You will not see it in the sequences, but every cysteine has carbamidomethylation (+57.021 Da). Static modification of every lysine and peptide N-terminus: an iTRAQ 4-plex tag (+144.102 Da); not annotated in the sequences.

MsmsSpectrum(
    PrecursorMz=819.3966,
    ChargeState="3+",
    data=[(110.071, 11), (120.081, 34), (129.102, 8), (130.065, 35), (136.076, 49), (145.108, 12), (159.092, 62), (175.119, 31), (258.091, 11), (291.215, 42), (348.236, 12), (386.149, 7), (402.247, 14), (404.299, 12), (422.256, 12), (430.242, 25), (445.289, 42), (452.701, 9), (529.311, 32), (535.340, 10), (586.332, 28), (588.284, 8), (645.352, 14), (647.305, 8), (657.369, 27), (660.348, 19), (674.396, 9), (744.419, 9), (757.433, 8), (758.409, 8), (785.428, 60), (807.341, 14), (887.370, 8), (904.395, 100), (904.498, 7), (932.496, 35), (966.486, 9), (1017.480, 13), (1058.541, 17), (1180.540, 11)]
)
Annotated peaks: y1 +R = 175.119, y5 = 647.305, y6 +C = 807.341, y7 +P = 904.395, y7++ = 452.701, y8 +I = 1017.480, y9 +Y = 1180.540, b3 +DGL = 430.242, b4 +V = 529.311, b5 +G = 586.332, b6 +A = 657.369, b7 +Q = 785.428, b8 +F = 932.496, y7-NH3 = 887.370, a3 = 402.247, a7 = 757.433, a8 = 904.498, internal PC = 258.091, internal PCQ = 386.149, F immonium = 120.081, Y immonium = 136.076, W immonium = 159.092, cleaved tag = 145.108
Suggested sequence: DGLVGAQFWSAYIPCQTQDR (99%)
Modified residues: only the fixed ones | Calculated mass: 2455.1712 Da | From protein: Dipeptidase 3 (Dpep3, Q9DA79) | Protein positions: 129-148 | Taxon: Mus musculus | Precursor neutral mass: 2455.168 Da

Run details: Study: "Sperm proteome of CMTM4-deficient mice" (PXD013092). Species sampled: Mus musculus. The peptides result from digestion with trypsin. For these measurements the instrument was Q Exactive.